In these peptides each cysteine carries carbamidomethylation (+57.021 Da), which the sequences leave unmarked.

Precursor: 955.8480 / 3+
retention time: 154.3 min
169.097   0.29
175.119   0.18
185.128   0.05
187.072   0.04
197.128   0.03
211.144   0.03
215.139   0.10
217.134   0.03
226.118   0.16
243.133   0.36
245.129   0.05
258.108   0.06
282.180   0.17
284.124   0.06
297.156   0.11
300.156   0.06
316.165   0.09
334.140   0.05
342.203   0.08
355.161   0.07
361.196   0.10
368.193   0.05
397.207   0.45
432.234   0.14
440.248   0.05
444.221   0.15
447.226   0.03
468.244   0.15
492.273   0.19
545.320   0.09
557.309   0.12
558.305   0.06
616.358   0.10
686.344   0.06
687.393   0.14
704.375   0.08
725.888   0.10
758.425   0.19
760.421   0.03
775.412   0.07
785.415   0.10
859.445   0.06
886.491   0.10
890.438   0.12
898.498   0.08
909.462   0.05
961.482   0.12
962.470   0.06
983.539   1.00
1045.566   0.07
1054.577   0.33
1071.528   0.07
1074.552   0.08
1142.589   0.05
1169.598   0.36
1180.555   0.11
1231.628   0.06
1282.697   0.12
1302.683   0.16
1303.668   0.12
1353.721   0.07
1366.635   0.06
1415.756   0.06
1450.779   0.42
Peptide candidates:
- LEVPFAQLFADALPALDAPQAAALAWR (confidence 99%)
Chemical formula: C135H205N33O36 | Bond coverage: 21 of 26 | Source protein: Antifreeze glycopeptide polyprotein (SPO1633, Q5LSY1) | Protein positions: 352-378 | Organism: Ruegeria pomeroyi
Identified fragments: 983.539: y9, 397.207: int DALP, 1450.779: y14, 1169.598: y11, 243.133: b2, 1054.577: y10, 169.097: int PA, 492.273: y9²⁺, 758.425: y7, 175.119: y1, 282.180: int ALP, 226.118: int PQ, 1302.683: b12, 468.244: int PALDA, 444.221: int PFAQ, 687.393: y6, 432.234: y3, 557.309: int PFAQL, 1282.697: y12, 1303.668: y25-NH3²⁺, 297.156: int APQ, 616.358: y5, 361.196: y2, 725.888: y14²⁺, 785.415: b7, 886.491: y8, 215.139: a2, 316.165: int PFA, 545.320: y4, 342.203: b3, 898.498: b8, 704.375: int PFAQLF, 1045.566: b9, 1353.721: y13, 1415.756: b13, 300.156: int DAL, 284.124: int DAP, 258.108: int ADA, 1231.628: b11, 245.129: int PF, 368.193: int APQA, 185.128: int AL, 334.140: int FAD, 187.072: int AD, 211.144: int LP, 447.226: int LFAD, 217.134: int PF-CO, 197.128: int VP

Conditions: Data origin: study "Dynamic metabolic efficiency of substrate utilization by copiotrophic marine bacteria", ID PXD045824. The study's record names Alteromonas macleodii and Ruegeria pomeroyi DSS-3. Conditions of this sample: strain: DSS-3; material: cells; medium: glucose + acetate. Enzyme used for proteolysis: trypsin. These spectra were measured on Orbitrap Fusion.